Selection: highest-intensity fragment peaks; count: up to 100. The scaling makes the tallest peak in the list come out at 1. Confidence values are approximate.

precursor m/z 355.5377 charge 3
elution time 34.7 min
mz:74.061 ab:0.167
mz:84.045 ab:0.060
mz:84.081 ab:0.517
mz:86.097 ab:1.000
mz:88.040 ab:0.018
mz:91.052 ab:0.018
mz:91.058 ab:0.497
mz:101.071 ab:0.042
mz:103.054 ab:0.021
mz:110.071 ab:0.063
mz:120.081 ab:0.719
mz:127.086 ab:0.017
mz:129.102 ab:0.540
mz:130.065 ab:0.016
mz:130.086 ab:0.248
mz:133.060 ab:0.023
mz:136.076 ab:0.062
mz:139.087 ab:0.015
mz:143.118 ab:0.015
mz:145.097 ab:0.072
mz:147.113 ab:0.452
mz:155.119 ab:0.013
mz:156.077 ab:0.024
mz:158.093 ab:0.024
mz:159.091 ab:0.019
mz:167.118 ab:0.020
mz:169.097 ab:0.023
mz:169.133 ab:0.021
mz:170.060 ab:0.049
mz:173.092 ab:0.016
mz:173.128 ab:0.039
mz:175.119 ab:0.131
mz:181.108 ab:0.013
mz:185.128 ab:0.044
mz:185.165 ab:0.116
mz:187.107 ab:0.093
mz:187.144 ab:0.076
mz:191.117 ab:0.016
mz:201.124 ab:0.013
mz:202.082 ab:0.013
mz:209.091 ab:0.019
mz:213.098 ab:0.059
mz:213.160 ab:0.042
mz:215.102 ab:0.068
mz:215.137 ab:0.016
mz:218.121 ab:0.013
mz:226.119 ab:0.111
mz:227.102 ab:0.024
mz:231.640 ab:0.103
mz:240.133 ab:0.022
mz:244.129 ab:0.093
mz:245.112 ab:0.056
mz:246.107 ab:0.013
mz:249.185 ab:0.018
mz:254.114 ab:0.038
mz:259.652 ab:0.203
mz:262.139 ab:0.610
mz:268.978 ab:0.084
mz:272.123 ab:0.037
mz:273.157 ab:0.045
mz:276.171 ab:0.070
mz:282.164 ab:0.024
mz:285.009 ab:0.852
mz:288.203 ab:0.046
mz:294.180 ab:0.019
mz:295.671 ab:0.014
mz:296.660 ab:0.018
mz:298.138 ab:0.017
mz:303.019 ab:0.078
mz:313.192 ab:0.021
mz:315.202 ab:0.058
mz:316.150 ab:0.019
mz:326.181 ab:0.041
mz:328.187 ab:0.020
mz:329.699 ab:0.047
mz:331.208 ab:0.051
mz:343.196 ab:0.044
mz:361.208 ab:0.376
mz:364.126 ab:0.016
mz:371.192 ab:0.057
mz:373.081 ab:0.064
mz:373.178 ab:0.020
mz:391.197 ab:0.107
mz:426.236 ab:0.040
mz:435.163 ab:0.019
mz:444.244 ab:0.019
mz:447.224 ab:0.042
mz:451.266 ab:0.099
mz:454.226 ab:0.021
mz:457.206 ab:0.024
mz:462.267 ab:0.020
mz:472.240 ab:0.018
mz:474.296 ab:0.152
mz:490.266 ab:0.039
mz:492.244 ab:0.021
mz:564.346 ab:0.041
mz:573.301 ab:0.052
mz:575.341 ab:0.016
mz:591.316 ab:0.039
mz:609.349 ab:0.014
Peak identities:
m/z 74.061: y1^2
m/z 84.081: immonium K-NH3
m/z 86.097: immonium L/I
m/z 88.040: immonium D
m/z 120.081: immonium F
m/z 129.102: y1-H2O
m/z 130.086: y1-NH3
m/z 147.113: y1
m/z 173.128: VT-CO internal
m/z 181.108: y3^2
m/z 185.165: LV-CO internal
m/z 187.107: DV-CO internal
m/z 187.144: TL-CO internal
m/z 201.124: VT internal
m/z 213.160: LV internal
m/z 215.102: DV internal
m/z 215.137: TL internal
m/z 244.129: y2-H2O
m/z 245.112: y2-NH3
m/z 262.139: y2
m/z 276.171: b2
m/z 298.138: DVT-H2O internal
m/z 316.150: DVT internal
m/z 328.187: LVD internal
m/z 343.196: y3-H2O
m/z 361.208: y3
m/z 391.197: b3
m/z 444.244: KDVT internal
m/z 474.296: y4
m/z 490.266: b4
m/z 573.301: b5-H2O
m/z 575.341: y5
m/z 591.316: b5
Top candidate: FKDVTLVDK
Certainty: 99%
Close rivals: n/a
Calculated monoisotopic mass: 1063.5914 Da | Error: -0.1 ppm | Share of listed intensity explained: 60% | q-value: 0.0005 | Protein: serine--tRNA ligase (DPMN_004336, A0A9D4MSH3) | Protein positions: 27-35 | Measured neutral mass: 1063.591 Da

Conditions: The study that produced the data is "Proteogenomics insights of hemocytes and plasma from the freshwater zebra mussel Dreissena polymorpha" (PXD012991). Source organism: Dreissena polymorpha. The sample was digested using trypsin. The mass spectrometer was Q Exactive.